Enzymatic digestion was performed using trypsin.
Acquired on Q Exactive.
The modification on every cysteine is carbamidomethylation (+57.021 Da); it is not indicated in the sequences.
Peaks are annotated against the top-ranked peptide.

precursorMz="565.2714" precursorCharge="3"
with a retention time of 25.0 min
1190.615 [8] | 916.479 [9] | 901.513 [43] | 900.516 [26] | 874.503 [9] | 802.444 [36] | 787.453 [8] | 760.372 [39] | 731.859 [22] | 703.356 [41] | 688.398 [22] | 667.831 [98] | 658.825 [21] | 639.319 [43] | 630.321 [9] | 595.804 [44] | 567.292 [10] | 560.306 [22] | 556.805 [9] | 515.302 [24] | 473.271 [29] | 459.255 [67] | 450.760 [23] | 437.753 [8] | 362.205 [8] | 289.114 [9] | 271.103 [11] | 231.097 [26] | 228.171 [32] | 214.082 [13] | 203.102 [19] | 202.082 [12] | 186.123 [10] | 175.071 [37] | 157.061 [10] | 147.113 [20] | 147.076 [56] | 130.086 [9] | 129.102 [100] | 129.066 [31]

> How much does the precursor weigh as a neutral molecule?
1692.792 Da; that is (m/z − 1.00728) times 3.

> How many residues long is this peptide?
Its length is 20 residues.

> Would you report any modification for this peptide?
The answer is no.

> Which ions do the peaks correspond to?
- y1, 147.113
- y4, 362.205
- y5, 459.255
- y6, 560.306
- y7, 688.398
- y9, 874.503
- y9 2+, 437.753
- y12 2+, 567.292
- y13 2+, 595.804
- y14 2+, 639.319
- y15 2+, 667.831
- y16 2+, 703.356
- y17 2+, 731.859
- y18 2+, 760.372
- b2, 175.071
- b4, 289.114
- y1-H2O, 129.102
- y1-NH3, 130.086
- y14-H2O 2+, 630.321
- y15-H2O 2+, 658.825
- b2-H2O, 157.061
- b3-H2O, 214.082
- b4-H2O, 271.103
- a2, 147.076
- internal-GA, 129.066
- internal-SGG, 202.082
- internal-VK, 228.171

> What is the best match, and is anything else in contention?
SSGGAGSGSGDSVKTPGSAK - 0.99